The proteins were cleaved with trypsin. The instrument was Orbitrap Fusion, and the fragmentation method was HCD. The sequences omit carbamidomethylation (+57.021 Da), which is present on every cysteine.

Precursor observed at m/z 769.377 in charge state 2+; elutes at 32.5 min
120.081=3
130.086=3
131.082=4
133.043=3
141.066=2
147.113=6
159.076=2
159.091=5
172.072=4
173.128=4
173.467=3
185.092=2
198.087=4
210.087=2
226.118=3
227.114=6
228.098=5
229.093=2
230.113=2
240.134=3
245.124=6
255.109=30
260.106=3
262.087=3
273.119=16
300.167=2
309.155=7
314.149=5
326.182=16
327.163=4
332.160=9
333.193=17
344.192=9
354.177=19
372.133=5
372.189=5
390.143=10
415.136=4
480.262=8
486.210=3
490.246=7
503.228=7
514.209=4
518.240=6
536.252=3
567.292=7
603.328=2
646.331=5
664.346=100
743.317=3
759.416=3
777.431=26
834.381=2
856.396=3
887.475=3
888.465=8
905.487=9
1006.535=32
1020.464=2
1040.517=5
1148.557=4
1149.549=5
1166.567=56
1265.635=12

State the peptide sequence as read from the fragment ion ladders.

The neutral mass of the precursor (m/z 769.377, 2+) is 1536.739 Da.

y series, C-terminal end first, starting from the mass of water plus a proton (19.018):
y1 147.113: +128.095 = K
y2 333.193: +186.080 = W
y3 480.262: +147.069 = F
y4 567.292: +87.030 = S
y5 664.346: +97.054 = P
y6 777.431: +113.085 = L/I
y7 905.487: +128.056 = Q
y8 1006.535: +101.048 = T
y9 1166.567: +160.032 = C(+57.02)
y10 1265.635: +99.068 = V
Final y -> MH+: 272.11 = residues not identified by this step

The b-ion series, read from the N-terminus, with a start of 1.007 (one proton):
b? 172.072: +171.065 = tentatively G + N, order unknown
b? 273.119: +101.047 = T
b? 372.189: +99.070 = V

These singly charged ions give only part of the sequence: (171.065 Da)TVCTQLPSFWK. Mass does not tell L from I, so L stands for either.

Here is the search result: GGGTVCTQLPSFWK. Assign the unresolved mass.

171.065: GGG, 171.064 by calculation
The peptide's calculated mass is 1536.739 Da.

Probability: 99%
Annotation: 120.08 imm F; 130.09 y1-NH3; 131.08 int. GT-CO; 133.04 imm C(cam); 141.07 int. GT-H2O; 147.11 y1; 159.08 int. GT; 159.09 imm W; 172.07 b3; 185.09 int. PS; 230.11 int. TQ; 245.12 a4; 255.11 b4-H2O; 260.11 int. VC; 262.09 int. CT; 273.12 b4; 314.15 int. PSF-H2O; 332.16 int. PSF; 333.19 y2; 344.19 a5; 354.18 b5-H2O; 372.13 int. CTQ-H2O; 372.19 b5; 390.14 int. CTQ; 480.26 y3; 503.23 int. CTQL; 514.21 b6-H2O; 518.24 int. PSFW; 567.29 y4; 646.33 y5-H2O; 664.35 y5; 743.32 b8-H2O; 759.42 y6-H2O; 777.43 y6; 856.40 b9-H2O; 887.48 y7-H2O; 888.47 y7-NH3; 905.49 y7; 1006.54 y8; 1148.56 y9-H2O; 1149.55 y9-NH3; 1166.57 y9; 1265.64 y10